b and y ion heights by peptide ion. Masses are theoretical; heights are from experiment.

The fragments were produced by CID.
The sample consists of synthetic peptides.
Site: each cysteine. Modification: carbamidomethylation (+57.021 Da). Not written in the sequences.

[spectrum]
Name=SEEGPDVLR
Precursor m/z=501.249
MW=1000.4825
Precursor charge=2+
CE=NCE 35
175.119;0.060 = y1
217.082;0.630 = b2
288.203;0.310 = y2
300.179;0.030 = y5^2
346.124;0.250 = b3
387.271;0.070 = y3
393.211;0.160 = y7^2
403.146;0.130 = b4
457.733;0.030 = y8^2
599.351;0.360 = y5
615.226;0.020 = b6
656.373;0.740 = y6
714.294;0.060 = b7
785.415;1.000 = y7
827.378;0.040 = b8

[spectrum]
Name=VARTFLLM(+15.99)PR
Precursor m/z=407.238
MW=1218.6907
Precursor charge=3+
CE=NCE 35
136.589;0.020 = y2^2
171.113;0.020 = b2
175.119;0.030 = y1
210.107;0.050 = y3^2
266.649;0.410 = y4^2
272.172;0.690 = y2
288.169;0.110 = b5^2
323.191;0.140 = y5^2
327.214;0.080 = b3
344.711;0.540 = b6^2
396.725;0.020 = y6^2
401.253;0.040 = b7^2
419.207;0.830 = y3
428.262;0.030 = b4
447.249;0.030 = y7^2
474.770;0.480 = b8^2
523.297;0.010 = b9^2
525.300;0.210 = y8^2
532.291;1.000 = y4
560.818;0.330 = y9^2
575.330;0.250 = b5
645.375;0.120 = y5
688.414;0.380 = b6
801.498;0.050 = b7

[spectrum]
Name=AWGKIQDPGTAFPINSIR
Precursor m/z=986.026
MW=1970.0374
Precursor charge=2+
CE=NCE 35
443.240;0.030 = b4
489.278;0.010 = y4
538.298;0.040 = y10^2
556.324;0.080 = b5
684.383;0.040 = b6
685.349;0.020 = b13^2
699.415;0.170 = y6
764.910;0.020 = y14^2
799.410;0.550 = b7
828.957;0.020 = y15^2
846.483;0.080 = y7
857.468;0.060 = y16^2
898.970;0.010 = b17^2
917.520;0.050 = y8
950.507;0.040 = y17^2
953.484;0.030 = b9
1018.568;0.020 = y9
1054.532;0.020 = b10
1075.589;0.020 = y10
1125.569;0.050 = b11
1172.642;1.000 = y11
1272.637;0.090 = b12
1287.669;0.100 = y12
1415.728;0.100 = y13
1528.812;0.060 = y14
1796.933;0.020 = b17

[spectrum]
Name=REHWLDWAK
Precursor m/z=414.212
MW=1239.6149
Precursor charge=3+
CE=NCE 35
147.113;0.070 = y1
212.109;0.120 = b3^2
218.150;0.040 = y2
286.151;0.120 = b2
305.148;0.460 = b4^2
316.674;0.020 = y5^2
361.690;0.120 = b5^2
404.229;0.330 = y3
419.204;0.120 = b6^2
423.210;1.000 = b3
478.243;0.060 = y7^2
512.243;0.200 = b7^2
519.256;0.500 = y4
547.762;0.200 = b8^2
609.289;0.140 = b4
632.340;0.530 = y5
722.373;0.030 = b5
818.420;0.110 = y6
837.400;0.070 = b6

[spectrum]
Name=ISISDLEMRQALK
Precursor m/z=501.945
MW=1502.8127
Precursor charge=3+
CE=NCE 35
201.123;0.080 = b2
373.721;0.020 = y6^2
494.784;0.050 = y8^2
552.298;0.030 = y9^2
595.814;0.310 = y10^2
652.356;1.000 = y11^2
695.872;0.730 = y12^2

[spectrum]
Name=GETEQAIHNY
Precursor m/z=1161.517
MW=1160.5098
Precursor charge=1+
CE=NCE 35
433.183;0.550 = y3
545.220;0.010 = b5
546.267;0.140 = y4
616.257;0.080 = b6
617.304;0.100 = y5
729.341;0.160 = b7
745.363;0.070 = y6
866.400;1.000 = b8
874.405;0.040 = y7
975.453;0.220 = y8
980.443;0.930 = b9

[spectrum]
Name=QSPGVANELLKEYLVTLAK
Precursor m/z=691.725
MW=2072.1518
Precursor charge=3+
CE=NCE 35
216.098;0.020 = b2
432.282;0.040 = y4
531.350;0.040 = y5
532.821;0.040 = y9^2
589.363;0.020 = y10^2
644.434;0.050 = y6
645.905;0.030 = y11^2
710.427;0.010 = y12^2
767.448;0.060 = y13^2
802.967;0.480 = y14^2
807.497;0.040 = y7
852.501;0.020 = y15^2
881.011;0.030 = y16^2
928.512;0.010 = b17^2
929.538;1.000 = y17^2
936.540;0.040 = y8
1064.635;0.020 = y9

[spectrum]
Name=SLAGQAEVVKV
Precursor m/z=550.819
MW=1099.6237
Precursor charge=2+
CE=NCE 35
201.123;0.090 = b2
246.181;0.224 = y2
272.160;0.119 = b3
287.184;0.030 = y5^2
322.703;0.030 = y6^2
329.182;0.030 = b4
345.250;0.075 = y3
415.243;0.045 = y8^2
444.318;0.075 = y4
450.761;0.478 = y9^2
457.241;0.075 = b5
492.280;1.000 = b10^2
507.303;0.119 = y10^2
528.278;0.507 = b6
573.361;0.030 = y5
644.398;0.060 = y6
657.320;0.015 = b7
756.389;0.060 = b8
772.456;0.045 = y7
829.478;0.104 = y8
855.457;0.388 = b9
900.515;0.209 = y9
983.552;0.060 = b10

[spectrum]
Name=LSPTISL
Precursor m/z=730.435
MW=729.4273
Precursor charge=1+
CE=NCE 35
332.218;0.020 = y3
399.224;0.210 = b4
433.266;0.010 = y4
512.308;0.570 = b5
530.318;1.000 = y5
599.340;0.320 = b6
617.350;0.030 = y6

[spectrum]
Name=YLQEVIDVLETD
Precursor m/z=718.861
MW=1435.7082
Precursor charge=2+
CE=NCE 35
235.092;0.050 = y2
277.155;0.020 = b2
364.135;0.020 = y3
477.219;0.140 = y4
534.256;0.040 = b4
576.288;0.050 = y5
633.324;0.260 = b5
691.314;1.000 = y6
746.408;0.570 = b6
804.399;0.180 = y7
861.435;0.060 = b7
903.467;0.040 = y8
960.504;0.200 = b8
1032.510;0.020 = y9
1073.588;0.160 = b9
1202.630;0.140 = b10

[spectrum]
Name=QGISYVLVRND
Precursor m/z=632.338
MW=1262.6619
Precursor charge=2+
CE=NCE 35
248.088;0.088 = y2
299.171;0.177 = b3
386.203;0.132 = b4
404.189;1.000 = y3
439.740;0.015 = y7^2
483.256;0.074 = y8^2
503.257;0.676 = y4
508.798;0.265 = b9^2
539.798;0.074 = y9^2
549.267;0.103 = b5
565.819;0.912 = b10^2
568.309;0.118 = y10^2
616.341;0.868 = y5
648.335;0.074 = b6
715.410;0.456 = y6
761.419;0.162 = b7
860.488;0.250 = b8
878.473;0.265 = y7
965.505;0.647 = y8
1016.589;0.309 = b9
1078.589;0.059 = y9
1130.632;0.029 = b10
1135.611;0.015 = y10

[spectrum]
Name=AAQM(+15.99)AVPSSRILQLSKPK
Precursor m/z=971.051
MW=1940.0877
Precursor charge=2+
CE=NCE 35
372.261;0.111 = y3
459.293;0.222 = y4
489.213;0.222 = b5
572.377;0.111 = y5
588.281;0.333 = b6
621.337;0.111 = b12^2
685.334;0.333 = b7
700.435;0.111 = y6
741.909;0.444 = b14^2
785.424;0.333 = b15^2
849.472;0.222 = b16^2
897.998;0.222 = b17^2
900.014;0.111 = y16^2
926.603;0.222 = y8
935.533;0.222 = y17^2
1128.583;0.111 = b11
1241.667;0.333 = b12
1353.821;1.000 = y12
1369.726;0.333 = b13
1482.810;0.444 = b14
1569.842;0.333 = b15
1697.937;0.333 = b16